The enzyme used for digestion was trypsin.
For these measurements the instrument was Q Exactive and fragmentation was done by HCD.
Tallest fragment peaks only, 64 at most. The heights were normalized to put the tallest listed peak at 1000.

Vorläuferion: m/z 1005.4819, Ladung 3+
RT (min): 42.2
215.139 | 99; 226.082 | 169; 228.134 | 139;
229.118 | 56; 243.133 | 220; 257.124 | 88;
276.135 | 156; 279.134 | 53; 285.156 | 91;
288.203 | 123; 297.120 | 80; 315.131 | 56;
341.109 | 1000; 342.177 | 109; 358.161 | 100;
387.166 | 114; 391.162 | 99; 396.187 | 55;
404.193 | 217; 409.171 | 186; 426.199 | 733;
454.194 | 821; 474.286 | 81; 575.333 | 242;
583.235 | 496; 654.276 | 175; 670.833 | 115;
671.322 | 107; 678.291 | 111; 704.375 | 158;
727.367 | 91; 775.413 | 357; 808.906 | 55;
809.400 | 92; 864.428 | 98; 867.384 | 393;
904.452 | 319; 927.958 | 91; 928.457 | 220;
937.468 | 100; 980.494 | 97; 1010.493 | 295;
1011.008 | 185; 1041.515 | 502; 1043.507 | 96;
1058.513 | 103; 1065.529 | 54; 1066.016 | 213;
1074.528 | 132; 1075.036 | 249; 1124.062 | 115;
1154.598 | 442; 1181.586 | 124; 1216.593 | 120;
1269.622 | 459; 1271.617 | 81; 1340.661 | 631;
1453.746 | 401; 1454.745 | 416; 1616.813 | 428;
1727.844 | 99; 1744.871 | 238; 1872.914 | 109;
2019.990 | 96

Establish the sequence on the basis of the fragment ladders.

Precursor m/z = 1005.4819, charge = 3+, neutral mass = 3013.424 Da.

y series, C-terminal residue first, counted from water plus a proton (19.018):
y2 288.203: +269.185 = maybe L/I + R; order not shown
y3 474.286: +186.083 = W
y4 575.333: +101.047 = T
y5 704.375: +129.042 = E
y6 775.413: +71.038 = A
y7 904.452: +129.039 = E
y8 1041.515: +137.063 = H
y9 1154.598: +113.083 = L/I
y10 1269.622: +115.024 = D
y11 1340.661: +71.039 = A
y12 1453.746: +113.085 = L/I
y13 1616.813: +163.067 = Y
y14 1744.871: +128.058 = Q
y15 1872.914: +128.043 = Q
y16 2019.990: +147.076 = F
MH+ exceeds the last y ion by 994.44, corresponding to a gap, not read here

Starting from a proton (1.007), the b series reads from the N-terminus:
b ion 226.082: +225.075 = a gap, not read here
b ion 341.109: +115.027 = D
b ion 454.194: +113.085 = L/I
b ion 583.235: +129.041 = E
b ion 654.276: +71.041 = A
b ion 867.384: +213.108 = maybe G + R, or N + V; order not shown

Across the two ladders, b 867.384 to the complement of y 2019.990: 128.06 = Q

What the steps support is [225.075]DLEA[213.108]QFQQYLADLHEAETW[269.185]; they leave the rest open. L is written for L/I.

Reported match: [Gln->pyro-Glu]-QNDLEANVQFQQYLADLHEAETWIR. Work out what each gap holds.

225.075 = [Gln->pyro-Glu]-QN (calculated 225.075)
213.108 = NV (calculated 213.111)
269.185 = IR (calculated 269.185)
Its calculated mass is 3013.421 Da, and the precursor gives 3013.424.

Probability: 0.99
Peak identities: {"y2": 288.203, "y3": 474.286, "y4": 575.333, "y5": 704.375, "y6": 775.413, "y7": 904.452, "y8": 1041.515, "y9": 1154.598, "y10": 1269.622, "y11": 1340.661, "y11²⁺": 670.833, "y12": 1453.746, "y12²⁺": 727.367, "y13": 1616.813, "y13²⁺": 808.906, "y14": 1744.871, "y15": 1872.914, "y16": 2019.990, "y16²⁺": 1010.493, "y17²⁺": 1074.528, "y18²⁺": 1124.062, "y20²⁺": 1216.593, "b2": 226.082, "b3": 341.109, "b4": 454.194, "b5": 583.235, "b6": 654.276, "b8": 867.384, "y14-NH3": 1727.844, "y14-NH3²⁺": 864.428, "y15-H2O²⁺": 927.958, "y15-NH3²⁺": 928.457, "y17-H2O²⁺": 1065.529, "y17-NH3²⁺": 1066.016, "a4": 426.199, "internal LE-CO": 215.139, "internal VQ": 228.134, "internal DL": 229.118, "internal LE": 243.133, "internal QQ": 257.124, "internal QF": 276.135, "internal ANV": 285.156, "internal EAN-H2O": 297.120, "internal EAN": 315.131, "internal NVQ": 342.177, "internal DLE": 358.161, "internal QFQ": 404.193, "y17²⁺+i": 1075.036, "y12+i": 1454.745}